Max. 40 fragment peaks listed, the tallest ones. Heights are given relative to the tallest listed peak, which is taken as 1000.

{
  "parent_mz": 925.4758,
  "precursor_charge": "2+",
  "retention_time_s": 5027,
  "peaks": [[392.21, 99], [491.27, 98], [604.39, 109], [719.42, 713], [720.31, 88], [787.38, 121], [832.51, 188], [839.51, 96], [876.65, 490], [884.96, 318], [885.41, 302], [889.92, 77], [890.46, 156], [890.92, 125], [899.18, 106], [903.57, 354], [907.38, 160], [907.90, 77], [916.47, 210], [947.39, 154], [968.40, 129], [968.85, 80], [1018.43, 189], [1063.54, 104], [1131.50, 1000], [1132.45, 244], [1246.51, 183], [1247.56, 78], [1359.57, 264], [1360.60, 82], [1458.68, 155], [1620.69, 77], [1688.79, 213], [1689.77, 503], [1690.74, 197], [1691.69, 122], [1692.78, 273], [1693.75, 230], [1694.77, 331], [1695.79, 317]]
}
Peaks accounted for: [(787.38, "y7+"), (947.39, "y8+ +C[Carbamidomethyl]"), (1018.43, "y9+ +A"), (1131.50, "y10+ +L"), (1246.51, "y11+ +D"), (1359.57, "y12+ +L"), (1458.68, "y13+ +V"), (392.21, "b1+ +[TMTpro]-S"), (491.27, "b2+ +V"), (604.39, "b3+ +L"), (719.42, "b4+ +D"), (832.51, "b5+ +L"), (903.57, "b6+ +A"), (1063.54, "b7+ +C[Carbamidomethyl]"), (885.41, "b6-H2O+"), (916.47, "precursor-H2O++"), (720.31, "b4+ iso1"), (1132.45, "y10+ iso1"), (1247.56, "y11+ iso1"), (1360.60, "y12+ iso1")]
ID: [TMTpro]-SVLDLAC[Carbamidomethyl]GTGFYSR (0.99)
Mods: a TMTpro tag on the N-terminus and carbamidomethylation on C7
Calculated monoisotopic mass: 1848.9365 Da
Protein match: Methyltransferase (KY5_0115, A0A291Q0T4)
Organism: Streptomyces formicae
Precursor neutral mass: 1848.937 Da

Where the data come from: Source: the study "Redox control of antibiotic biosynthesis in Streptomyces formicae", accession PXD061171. Species sampled: Streptomyces formicae. The digesting enzyme was trypsin. The measurements used Orbitrap Eclipse as the mass spectrometer and CID for fragmentation. Fragment masses are of low resolution, good to about 0.5 m/z.